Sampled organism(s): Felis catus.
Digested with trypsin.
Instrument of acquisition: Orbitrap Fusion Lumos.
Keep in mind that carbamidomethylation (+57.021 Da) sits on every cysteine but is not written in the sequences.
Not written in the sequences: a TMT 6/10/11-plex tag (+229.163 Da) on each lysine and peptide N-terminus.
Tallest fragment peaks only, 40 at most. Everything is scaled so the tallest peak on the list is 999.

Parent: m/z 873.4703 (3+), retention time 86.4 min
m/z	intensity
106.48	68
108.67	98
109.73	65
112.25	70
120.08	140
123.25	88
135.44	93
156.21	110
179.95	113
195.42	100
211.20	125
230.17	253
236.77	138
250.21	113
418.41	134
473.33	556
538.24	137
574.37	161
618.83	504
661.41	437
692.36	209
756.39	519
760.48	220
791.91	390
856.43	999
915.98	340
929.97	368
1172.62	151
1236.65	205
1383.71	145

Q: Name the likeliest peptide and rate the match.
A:
#1 QPRPQEAAEFQAEFVSTPK | 0.99

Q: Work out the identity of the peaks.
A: immonium F (120.08) | intact tag (230.17) | y2 (473.33) | y3 (574.37) | b9^2 (618.83) | y4 (661.41) | b10^2 (692.36) | b11^2 (756.39) | y5 (760.48) | b12^2 (791.91) | b13^2 (856.43) | b14^2 (929.97) | b9 (1236.65) | b10 (1383.71)

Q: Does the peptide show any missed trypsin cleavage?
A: No, none.

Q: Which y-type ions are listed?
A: y2, y3, y4 and y5.

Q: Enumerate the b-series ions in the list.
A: b9, b10, b11, b12, b13 and b14.

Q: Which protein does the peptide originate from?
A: Glyoxylate and hydroxypyruvate reductase (GRHPR, A0ABI7WNE2), residues 284 to 302.